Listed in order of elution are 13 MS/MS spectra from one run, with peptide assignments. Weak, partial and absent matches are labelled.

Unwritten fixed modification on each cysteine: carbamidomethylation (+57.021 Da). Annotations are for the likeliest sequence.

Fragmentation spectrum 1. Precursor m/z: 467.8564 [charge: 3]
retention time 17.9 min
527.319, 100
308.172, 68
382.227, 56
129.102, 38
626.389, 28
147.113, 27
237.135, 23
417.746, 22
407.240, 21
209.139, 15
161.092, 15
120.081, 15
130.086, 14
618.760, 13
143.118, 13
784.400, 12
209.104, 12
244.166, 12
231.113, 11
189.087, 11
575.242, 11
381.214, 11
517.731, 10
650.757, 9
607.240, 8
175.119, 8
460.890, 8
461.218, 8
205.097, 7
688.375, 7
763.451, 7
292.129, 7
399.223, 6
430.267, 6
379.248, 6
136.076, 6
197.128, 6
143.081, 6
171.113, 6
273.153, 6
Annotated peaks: [(175.119, "y1"), (607.240, "y9++"), (650.757, "y10++"), (189.087, "b2"), (575.242, "y9-CH4SO++"), (618.760, "y10-CH4SO++"), (161.092, "a2")]
Suggested sequence: TSDNMEDM(ox)RMR (prob. 35%); alternatively TSDNM(ox)EDMRMR (prob. 30%); alternatively TSDNMEDMRM(ox)R (prob. 25%)
The fragments leave the site open.
Taxon: Dicentrarchus labrax

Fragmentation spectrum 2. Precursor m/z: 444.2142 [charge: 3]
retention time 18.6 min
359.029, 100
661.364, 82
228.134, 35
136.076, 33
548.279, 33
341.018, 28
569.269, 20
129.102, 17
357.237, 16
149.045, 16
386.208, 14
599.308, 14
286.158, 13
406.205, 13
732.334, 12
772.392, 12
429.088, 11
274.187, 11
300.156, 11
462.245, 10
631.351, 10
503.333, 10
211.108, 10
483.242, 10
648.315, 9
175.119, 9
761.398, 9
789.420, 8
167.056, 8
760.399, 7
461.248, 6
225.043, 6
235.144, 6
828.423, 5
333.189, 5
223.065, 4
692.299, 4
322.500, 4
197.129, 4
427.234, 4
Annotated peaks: [(175.119, "y1"), (406.205, "y4"), (569.269, "y5"), (732.334, "y6"), (462.245, "b4"), (599.308, "b5"), (300.156, "b5++"), (136.076, "Y immonium")]
Suggested sequence: RFGTHYYSSGR (prob. 99%)
Precursor error: -0.5 ppm; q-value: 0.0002; Taxon: Dicentrarchus labrax
Likely interfering peptide: VQLSQTGR (2+, m/z 444.75): b2 228.134, y3 333.189, y4 461.248, y5 548.279, y6 661.364, y7 789.420

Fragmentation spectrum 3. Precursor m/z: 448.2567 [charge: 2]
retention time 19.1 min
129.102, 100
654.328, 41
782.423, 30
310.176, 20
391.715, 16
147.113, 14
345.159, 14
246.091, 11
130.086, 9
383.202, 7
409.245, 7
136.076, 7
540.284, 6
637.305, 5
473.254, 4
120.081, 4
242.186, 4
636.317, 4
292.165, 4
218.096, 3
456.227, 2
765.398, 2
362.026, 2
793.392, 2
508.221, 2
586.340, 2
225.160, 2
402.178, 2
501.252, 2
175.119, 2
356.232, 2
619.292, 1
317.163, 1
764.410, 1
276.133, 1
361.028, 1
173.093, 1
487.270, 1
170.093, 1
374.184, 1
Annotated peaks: [(147.113, "y1"), (310.176, "y2"), (409.245, "y3"), (540.284, "y4"), (654.328, "y5"), (782.423, "y6"), (391.715, "y6++"), (242.186, "b2"), (356.232, "b3"), (487.270, "b4"), (586.340, "b5"), (129.102, "y1-H2O"), (130.086, "y1-NH3"), (292.165, "y2-H2O"), (637.305, "y5-NH3"), (765.398, "y6-NH3"), (383.202, "y6-NH3++"), (225.160, "b2-NH3"), (218.096, "int NM-CO"), (246.091, "int NM"), (345.159, "int NMV"), (374.184, "int KNM"), (473.254, "int KNMV"), (508.221, "int NMVY"), (136.076, "Y immonium")]
Suggested sequence: IKNMVYK (prob. 99%)
Precursor error: -1.0 ppm; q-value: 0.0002; Taxon: Dicentrarchus labrax

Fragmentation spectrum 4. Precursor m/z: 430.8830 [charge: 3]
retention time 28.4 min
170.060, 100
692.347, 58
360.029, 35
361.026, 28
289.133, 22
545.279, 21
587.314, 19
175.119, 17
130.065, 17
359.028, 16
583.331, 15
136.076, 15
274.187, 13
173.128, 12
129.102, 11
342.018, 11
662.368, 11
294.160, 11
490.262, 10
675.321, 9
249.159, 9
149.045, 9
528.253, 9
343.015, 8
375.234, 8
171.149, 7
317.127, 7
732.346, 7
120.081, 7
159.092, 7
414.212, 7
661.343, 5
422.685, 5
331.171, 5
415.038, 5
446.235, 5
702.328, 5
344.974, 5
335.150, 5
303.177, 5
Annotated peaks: [(175.119, "y1"), (375.234, "y3"), (490.262, "y4"), (587.314, "y5"), (294.160, "y5++"), (173.128, "a2")]
Suggested sequence: LSKDEMPDVTR (prob. 90%)
Precursor error: -1.1 ppm; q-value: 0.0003; Taxon: Dicentrarchus labrax

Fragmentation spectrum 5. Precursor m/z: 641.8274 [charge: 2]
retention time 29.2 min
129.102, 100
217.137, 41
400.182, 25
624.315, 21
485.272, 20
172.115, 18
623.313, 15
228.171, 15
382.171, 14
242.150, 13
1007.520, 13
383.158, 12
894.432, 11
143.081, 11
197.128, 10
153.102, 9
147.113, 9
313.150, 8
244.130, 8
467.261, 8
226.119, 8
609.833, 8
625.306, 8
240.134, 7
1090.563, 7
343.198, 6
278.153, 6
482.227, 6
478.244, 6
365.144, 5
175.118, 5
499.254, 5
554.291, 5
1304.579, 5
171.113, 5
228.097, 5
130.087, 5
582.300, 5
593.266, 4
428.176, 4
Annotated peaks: [(175.118, "y1"), (478.244, "y4"), (593.266, "y5"), (894.432, "y8"), (1007.520, "y9")]
Suggested sequence: KM(ox)ISTLDAMTR (prob. 90%)
Precursor error: -1.4 ppm; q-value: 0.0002; Taxon: Dicentrarchus labrax

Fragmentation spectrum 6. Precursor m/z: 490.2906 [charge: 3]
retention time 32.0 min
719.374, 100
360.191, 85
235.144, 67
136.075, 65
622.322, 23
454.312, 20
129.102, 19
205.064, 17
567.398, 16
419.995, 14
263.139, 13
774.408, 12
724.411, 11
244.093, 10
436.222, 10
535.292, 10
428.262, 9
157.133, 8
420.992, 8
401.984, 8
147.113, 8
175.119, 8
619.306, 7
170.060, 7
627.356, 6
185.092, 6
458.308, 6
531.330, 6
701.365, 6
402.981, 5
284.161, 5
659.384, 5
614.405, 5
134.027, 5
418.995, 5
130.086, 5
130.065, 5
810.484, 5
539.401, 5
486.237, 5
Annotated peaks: [(147.113, "y1"), (531.330, "y4"), (659.384, "y5"), (774.408, "y6"), (454.312, "b4"), (567.398, "b5"), (810.484, "b7"), (129.102, "y1-H2O"), (130.086, "y1-NH3"), (539.401, "a5")]
Suggested sequence: RIIALQDQLDRK (prob. 90%)
Precursor error: -1.5 ppm; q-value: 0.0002; Taxon: Dicentrarchus labrax

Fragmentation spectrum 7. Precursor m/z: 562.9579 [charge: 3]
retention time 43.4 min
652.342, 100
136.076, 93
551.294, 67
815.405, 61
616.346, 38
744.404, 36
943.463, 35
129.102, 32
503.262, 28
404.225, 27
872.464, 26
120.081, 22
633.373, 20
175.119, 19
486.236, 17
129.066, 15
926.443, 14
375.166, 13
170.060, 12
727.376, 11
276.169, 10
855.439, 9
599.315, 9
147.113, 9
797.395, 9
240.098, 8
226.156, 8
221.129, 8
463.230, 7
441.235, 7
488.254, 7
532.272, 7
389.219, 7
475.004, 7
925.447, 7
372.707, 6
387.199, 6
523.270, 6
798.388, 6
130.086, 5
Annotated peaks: [(175.119, "y1"), (276.169, "y2"), (404.225, "y3"), (551.294, "y4"), (652.342, "y5"), (815.405, "y6"), (943.463, "y7"), (226.156, "b2"), (389.219, "b3"), (503.262, "b4"), (616.346, "b5"), (744.404, "b6"), (372.707, "b6++"), (872.464, "b7"), (387.199, "y3-NH3"), (797.395, "y6-H2O"), (925.447, "y7-H2O"), (926.443, "y7-NH3"), (463.230, "y7-H2O++"), (486.236, "b4-NH3"), (599.315, "b5-NH3"), (727.376, "b6-NH3"), (855.439, "b7-NH3"), (375.166, "int PYN"), (488.254, "int PYNL"), (120.081, "F immonium"), (136.076, "Y immonium")]
Suggested sequence: KPYNLQQYTFQTR (prob. 99%)
Precursor error: -0.4 ppm; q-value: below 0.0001

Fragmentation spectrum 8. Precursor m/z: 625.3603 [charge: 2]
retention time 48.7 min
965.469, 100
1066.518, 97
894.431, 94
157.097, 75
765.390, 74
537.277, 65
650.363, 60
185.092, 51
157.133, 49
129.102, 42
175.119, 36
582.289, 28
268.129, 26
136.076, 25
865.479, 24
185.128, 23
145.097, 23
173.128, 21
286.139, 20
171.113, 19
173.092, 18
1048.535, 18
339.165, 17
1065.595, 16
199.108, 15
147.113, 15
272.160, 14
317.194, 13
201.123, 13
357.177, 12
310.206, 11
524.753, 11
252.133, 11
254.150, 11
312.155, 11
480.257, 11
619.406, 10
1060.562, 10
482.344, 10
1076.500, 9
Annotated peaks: [(147.113, "y1"), (865.479, "y7"), (1065.595, "y9"), (185.128, "b2"), (272.160, "b3"), (129.102, "y1-H2O"), (254.150, "b3-H2O"), (157.133, "a2")]
Suggested sequence: ALSLSLEKFNK (prob. 90%)
Precursor error: -1.4 ppm; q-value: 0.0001; Taxon: Dicentrarchus labrax

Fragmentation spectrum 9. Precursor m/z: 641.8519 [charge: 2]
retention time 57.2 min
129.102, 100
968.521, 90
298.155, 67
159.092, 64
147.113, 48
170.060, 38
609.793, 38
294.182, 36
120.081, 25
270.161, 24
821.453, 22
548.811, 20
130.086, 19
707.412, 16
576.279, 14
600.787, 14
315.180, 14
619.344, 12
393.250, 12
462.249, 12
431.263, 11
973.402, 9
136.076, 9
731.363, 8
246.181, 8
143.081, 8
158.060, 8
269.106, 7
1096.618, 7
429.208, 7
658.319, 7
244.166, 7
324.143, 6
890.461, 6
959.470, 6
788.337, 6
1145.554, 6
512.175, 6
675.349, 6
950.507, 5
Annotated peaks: [(147.113, "y1"), (294.182, "y2"), (393.250, "y3"), (707.412, "y6"), (821.453, "y7"), (968.521, "y8"), (1096.618, "y9"), (548.811, "y9++"), (315.180, "b2"), (462.249, "b3"), (890.461, "b7"), (129.102, "y1-H2O"), (130.086, "y1-NH3"), (950.507, "y8-H2O"), (298.155, "b2-NH3"), (429.208, "int NTNV"), (120.081, "F immonium"), (159.092, "W immonium")]
Suggested sequence: WKFNTNVVFK (prob. 99%)
Precursor error: +1.8 ppm; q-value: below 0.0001; Taxon: Dicentrarchus labrax

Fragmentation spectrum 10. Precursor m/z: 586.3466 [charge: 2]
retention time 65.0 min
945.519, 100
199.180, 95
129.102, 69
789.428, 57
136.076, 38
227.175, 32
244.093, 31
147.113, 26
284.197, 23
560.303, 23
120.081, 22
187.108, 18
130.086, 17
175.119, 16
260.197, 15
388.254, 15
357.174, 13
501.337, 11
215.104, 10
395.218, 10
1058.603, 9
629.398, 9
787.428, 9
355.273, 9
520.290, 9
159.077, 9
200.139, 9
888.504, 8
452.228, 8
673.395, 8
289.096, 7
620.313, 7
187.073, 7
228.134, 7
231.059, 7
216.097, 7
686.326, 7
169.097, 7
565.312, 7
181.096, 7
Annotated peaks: [(147.113, "y1"), (260.197, "y2"), (388.254, "y4"), (501.337, "y5"), (629.398, "y6"), (789.428, "y7"), (395.218, "y7++"), (888.504, "y8"), (945.519, "y9"), (1058.603, "y10"), (227.175, "b2"), (284.197, "b3"), (129.102, "y1-H2O"), (130.086, "y1-NH3"), (199.180, "a2"), (289.096, "int CQ")]
Suggested sequence: LLGVCQLGALK (prob. 99%)
Precursor error: -0.7 ppm; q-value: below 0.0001; Taxon: Dicentrarchus labrax

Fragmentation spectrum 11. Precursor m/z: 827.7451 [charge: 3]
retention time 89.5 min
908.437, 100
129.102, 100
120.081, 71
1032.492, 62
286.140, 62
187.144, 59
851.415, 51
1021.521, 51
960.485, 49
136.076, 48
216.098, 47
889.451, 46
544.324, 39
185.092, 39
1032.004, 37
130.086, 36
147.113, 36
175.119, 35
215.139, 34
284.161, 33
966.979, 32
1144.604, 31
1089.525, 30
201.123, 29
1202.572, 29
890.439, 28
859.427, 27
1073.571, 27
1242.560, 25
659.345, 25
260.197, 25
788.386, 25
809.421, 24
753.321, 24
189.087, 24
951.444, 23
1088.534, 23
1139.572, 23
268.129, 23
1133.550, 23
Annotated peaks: [(147.113, "y1"), (260.197, "y2"), (851.415, "y7"), (908.437, "y8"), (1021.521, "y9"), (189.087, "b2"), (1133.550, "b10"), (129.102, "y1-H2O"), (130.086, "y1-NH3"), (284.161, "b3-H2O"), (136.076, "Y immonium")]
Suggested sequence: TSLEQSMKDLQAQLGPYTDDLK (prob. 90%)
Precursor error: +1.2 ppm; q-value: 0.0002; Taxon: Dicentrarchus labrax

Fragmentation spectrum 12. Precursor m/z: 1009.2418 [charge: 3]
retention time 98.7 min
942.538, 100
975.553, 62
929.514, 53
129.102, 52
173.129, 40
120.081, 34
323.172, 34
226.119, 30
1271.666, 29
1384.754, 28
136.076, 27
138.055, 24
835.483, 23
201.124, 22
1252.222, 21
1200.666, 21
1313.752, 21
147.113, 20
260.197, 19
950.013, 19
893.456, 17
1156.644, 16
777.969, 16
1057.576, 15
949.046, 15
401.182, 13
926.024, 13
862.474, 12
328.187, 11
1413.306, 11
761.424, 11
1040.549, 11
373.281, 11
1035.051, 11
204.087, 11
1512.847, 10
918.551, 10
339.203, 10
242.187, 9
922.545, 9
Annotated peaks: [(147.113, "y1"), (260.197, "y2"), (373.281, "y3"), (929.514, "y8"), (1057.576, "y9"), (1156.644, "y10"), (1271.666, "y11"), (1384.754, "y12"), (1512.847, "y13"), (926.024, "y16++"), (1252.222, "y22++"), (1413.306, "y25++"), (942.538, "y25+++"), (975.553, "y26+++"), (201.124, "b2"), (862.474, "b8"), (129.102, "y1-H2O"), (242.187, "y2-H2O"), (1040.549, "y9-NH3"), (173.129, "a2"), (323.172, "int PPQ"), (328.187, "int LDV"), (339.203, "int QPL")]
Suggested sequence: TVPPQPLEVTLPQIKLDVQPDMNVLLK (prob. 99%)
Precursor error: +3.4 ppm; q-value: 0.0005; Taxon: Dicentrarchus labrax

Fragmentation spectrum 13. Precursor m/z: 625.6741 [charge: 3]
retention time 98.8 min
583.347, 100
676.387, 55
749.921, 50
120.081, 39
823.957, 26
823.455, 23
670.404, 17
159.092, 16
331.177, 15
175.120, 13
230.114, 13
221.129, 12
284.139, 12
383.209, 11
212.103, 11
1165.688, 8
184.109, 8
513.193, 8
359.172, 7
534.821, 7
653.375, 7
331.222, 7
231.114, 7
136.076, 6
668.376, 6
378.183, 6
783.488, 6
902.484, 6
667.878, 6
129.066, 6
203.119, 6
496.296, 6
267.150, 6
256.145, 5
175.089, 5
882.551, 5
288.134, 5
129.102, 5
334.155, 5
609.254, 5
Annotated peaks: [(175.120, "y1"), (331.222, "y2"), (670.404, "y5"), (783.488, "y6"), (882.551, "y7"), (534.821, "y8++"), (1165.688, "y9"), (583.347, "y9++"), (676.387, "y10++"), (749.921, "y11++"), (823.455, "y12++"), (902.484, "y14++"), (129.066, "b2"), (230.114, "b3"), (653.375, "y5-NH3"), (667.878, "y10-NH3++"), (212.103, "b3-H2O"), (359.172, "b4-H2O"), (256.145, "int WP-CO"), (284.139, "int WP"), (334.155, "int FW"), (383.209, "int PWV"), (496.296, "int PWVI"), (120.081, "F immonium"), (159.092, "W immonium"), (668.376, "y10-NH3++ 13C"), (823.957, "y12++ 13C")]
Suggested sequence: AGTFFWPWVIPLERR (prob. 99%)
Precursor error: +0.7 ppm; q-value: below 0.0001

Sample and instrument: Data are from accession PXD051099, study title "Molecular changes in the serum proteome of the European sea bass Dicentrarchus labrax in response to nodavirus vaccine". Sample source (organism): Dicentrarchus labrax. Serum proteins run briefly into SDS-PAGE, excised as a single band, trypsin digested; peptides separated by reverse-phase nanoLC (Vanquish Neo) and analysed label-free on an Orbitrap Exploris 480. Conditions of this sample: material: blood serum. Proteins were subjected to digestion with trypsin. Data were collected on Orbitrap Exploris 480.